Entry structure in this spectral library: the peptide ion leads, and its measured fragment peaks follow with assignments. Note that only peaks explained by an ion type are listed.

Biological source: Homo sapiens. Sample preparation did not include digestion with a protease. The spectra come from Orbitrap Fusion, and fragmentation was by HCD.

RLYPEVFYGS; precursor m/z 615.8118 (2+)
86.10: 207 = imm. L/I | 106.05: 62 = y1 | 120.08: 350 = imm. F | 136.08: 1000 = imm. Y | 145.06: 127 = y2-H2O | 163.07: 96 = y2 | 221.09: 89 = internal-YG | 227.10: 56 = internal-PE |
249.16: 368 = internal-LY-CO | 253.17: 49 = b2-NH3 | 277.15: 152 = internal-LY | 283.14: 63 = internal-FY-CO | 308.12: 81 = y3-H2O | 311.14: 36 = internal-FY | 326.13: 153 = y3 | 326.17: 27 = internal-PEV |
405.26: 28 = a3 | 433.26: 120 = b3 | 453.25: 64 = b7^2 | 473.20: 78 = y4 | 534.78: 199 = b8^2 | 563.29: 184 = b9^2 | 606.81: 289 = precursor-H2O^2 | 631.36: 115 = a5 |
642.32: 52 = b5-NH3 | 659.35: 425 = b5 | 730.42: 120 = a6 | 758.42: 524 = b6 | 798.37: 69 = y7 | 877.49: 347 = a7 | 887.48: 33 = b7-H2O | 905.49: 892 = b7 |
1040.56: 81 = a8 | 1068.55: 204 = b8 | 1125.57: 38 = b9
Match confidence: near certain, 99%

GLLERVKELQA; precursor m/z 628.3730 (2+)
101.07: 126 = imm. Q | 143.12: 1000 = a2 | 171.11: 417 = b2 | 200.10: 516 = y2-H2O | 201.09: 539 = y2-NH3 | 215.14: 192 = internal-LE-CO | 218.11: 305 = y2 | 242.15: 182 = internal-LQ |
243.13: 183 = internal-LE | 284.20: 238 = b3 | 399.24: 131 = internal-LER | 454.27: 214 = b8-H2O^2 | 463.28: 176 = b8^2 | 513.32: 154 = internal-ERVK | 519.82: 171 = b9^2 | 541.35: 98 = a5 |
543.32: 148 = y9^2 | 569.34: 419 = b5 | 574.85: 128 = b10-H2O^2 | 575.34: 109 = b10-NH3^2 | 583.85: 280 = b10^2 | 619.86: 281 = precursor-NH3^2 | 640.42: 185 = a6 | 668.41: 290 = b6 |
796.51: 784 = b7 | 897.55: 463 = a8 | 907.54: 263 = b8-H2O | 925.55: 930 = b8 | 972.55: 140 = y8 | 1010.64: 219 = a9 | 1038.63: 737 = b9 | 1085.64: 174 = y9
Match confidence: near certain, 99%

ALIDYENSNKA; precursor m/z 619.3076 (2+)
86.10: 839 = imm. L/I | 102.05: 64 = imm. E | 136.08: 203 = imm. Y | 157.13: 886 = a2 | 185.13: 689 = b2 | 201.12: 90 = y2-NH3 | 202.08: 57 = internal-NS | 218.15: 135 = y2 |
229.12: 94 = internal-ID | 243.15: 57 = internal-NK | 251.10: 140 = internal-DY-CO | 265.12: 38 = internal-YE-CO | 279.10: 60 = internal-DY | 293.11: 64 = internal-YE | 298.21: 173 = b3 | 332.19: 94 = y3 |
385.25: 35 = a4 | 402.20: 39 = y4-NH3 | 408.14: 46 = internal-DYE | 413.24: 90 = b4 | 419.23: 107 = y4 | 516.24: 56 = y5-NH3 | 527.25: 312 = y9^2 | 533.27: 171 = y5 |
566.27: 144 = b10-NH3^2 | 574.78: 238 = b10^2 | 576.30: 76 = b5 | 610.30: 122 = precursor-H2O^2 | 610.80: 375 = precursor-NH3^2 | 662.31: 216 = y6 | 705.35: 54 = b6 | 807.36: 37 = y7-H2O |
808.35: 59 = y7-NH3 | 819.39: 70 = b7 | 825.37: 360 = y7 | 922.39: 34 = y8-H2O | 923.38: 122 = y8-NH3 | 940.40: 1000 = y8 | 1020.46: 56 = b9 | 1036.46: 79 = y9-NH3 |
1053.48: 677 = y9
Match confidence: near certain, 99%

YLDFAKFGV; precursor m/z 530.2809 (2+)
84.08: 133 = imm. K-NH3 | 86.10: 665 = imm. L/I | 118.09: 38 = y1 | 120.08: 180 = imm. F | 136.08: 1000 = imm. Y | 200.14: 101 = internal-AK | 201.12: 49 = internal-LD-CO | 229.12: 35 = internal-LD |
235.11: 88 = internal-DF-CO | 249.16: 538 = a2 | 263.10: 94 = internal-DF | 277.15: 221 = b2 | 334.14: 56 = internal-DFA | 376.19: 40 = internal-LDF | 392.18: 96 = b3 | 450.27: 98 = y4 |
521.31: 130 = y5 | 668.38: 125 = y6 | 783.40: 577 = y7 | 896.49: 63 = y8
Match confidence: near certain, 99%

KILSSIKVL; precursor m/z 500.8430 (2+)
84.08: 509 = imm. K-NH3 | 86.10: 1000 = imm. L/I | 101.11: 37 = a1 | 132.10: 50 = y1 | 231.17: 49 = y2 | 242.19: 55 = b2 | 435.29: 70 = b8^2 | 628.40: 64 = y6-H2O |
642.42: 62 = b6 | 646.41: 28 = y6 | 759.50: 75 = y7 | 770.51: 50 = b7 | 872.57: 31 = y8
Match confidence: near certain, 99%